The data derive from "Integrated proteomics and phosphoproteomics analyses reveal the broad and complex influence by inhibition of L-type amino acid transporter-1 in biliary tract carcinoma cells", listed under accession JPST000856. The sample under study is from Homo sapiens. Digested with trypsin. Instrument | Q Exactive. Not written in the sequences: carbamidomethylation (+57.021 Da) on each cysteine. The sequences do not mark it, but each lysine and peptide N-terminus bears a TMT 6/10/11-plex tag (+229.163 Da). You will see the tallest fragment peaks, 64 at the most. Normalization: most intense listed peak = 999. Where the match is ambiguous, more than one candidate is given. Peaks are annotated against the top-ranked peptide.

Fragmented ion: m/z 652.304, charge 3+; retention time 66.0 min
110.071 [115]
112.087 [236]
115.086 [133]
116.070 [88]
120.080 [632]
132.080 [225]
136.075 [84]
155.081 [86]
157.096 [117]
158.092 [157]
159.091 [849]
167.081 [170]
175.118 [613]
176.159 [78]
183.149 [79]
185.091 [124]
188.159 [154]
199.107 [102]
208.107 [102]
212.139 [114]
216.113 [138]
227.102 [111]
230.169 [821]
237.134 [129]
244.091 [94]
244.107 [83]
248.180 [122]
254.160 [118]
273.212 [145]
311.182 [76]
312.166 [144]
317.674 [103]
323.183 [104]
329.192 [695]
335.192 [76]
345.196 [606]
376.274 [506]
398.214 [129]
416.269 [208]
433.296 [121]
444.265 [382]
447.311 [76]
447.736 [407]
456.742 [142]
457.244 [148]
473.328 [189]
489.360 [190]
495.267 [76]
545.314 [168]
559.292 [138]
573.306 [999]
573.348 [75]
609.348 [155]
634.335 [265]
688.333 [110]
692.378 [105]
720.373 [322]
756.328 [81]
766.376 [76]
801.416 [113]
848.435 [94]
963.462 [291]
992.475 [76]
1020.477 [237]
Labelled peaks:
ion	m/z
y1 +R	175.118
y3 +PG	329.192
y12 2+	756.328
b1 +D	345.196
b2 +V	444.265
b3 +E	573.306
b4 +F	720.373
b5 +Q	848.435
b6 +D	963.462
b7 +G	1020.477
y1-NH3	158.092
y3-H2O	311.182
y3-NH3	312.166
y4-H3PO4	398.214
y8-H3PO4 2+	447.736
a2	416.269
a3	545.314
a4	692.378
PG internal	155.081
GW-CO internal	216.113
QD internal	244.091
GW internal	244.107
PR internal	254.160
R-NH3 immonium	112.087
F immonium	120.080
W immonium	159.091
tag ion	230.169
Rank 1: DVEFQDGWPRS(+79.97)PGR (confidence 0.99)
Mods: phosphorylation on S11 | Theoretical neutral mass: 1953.8937 Da | Backbone bonds with an ion: 9 of 13 | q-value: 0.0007 | Source protein: Signal-induced proliferation-associated 1-like protein 3 (SIPA1L3, O60292) | Residues: 148-161 | Neutral mass: 1953.890 Da | Order taken from the database: W8-S11, P12-G13